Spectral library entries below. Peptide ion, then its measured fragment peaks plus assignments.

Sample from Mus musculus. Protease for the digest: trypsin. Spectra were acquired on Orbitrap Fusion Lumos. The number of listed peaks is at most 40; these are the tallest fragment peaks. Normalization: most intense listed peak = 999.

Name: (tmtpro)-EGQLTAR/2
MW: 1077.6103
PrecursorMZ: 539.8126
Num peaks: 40
110.07 415
112.09 64 Imm-R-NH3
136.08 115
158.09 120 y1-NH3
175.12 622 y1
181.59 75
230.17 277
232.18 75
246.16 69 y2
274.19 293
305.21 310 tag ion
323.22 298
364.25 66
388.29 167
392.25 92
420.24 74
434.27 61
434.77 146
451.32 349
479.28 114
578.31 62
619.34 253 b3
645.37 298 y6
658.33 66
659.34 128
707.40 62
709.41 104
711.42 90
712.42 266
732.42 83 b4
750.38 62
849.45 71
901.45 71
903.47 65
904.47 89
905.47 143
906.47 193
918.48 639
921.49 865
923.50 999
Certainty: 99%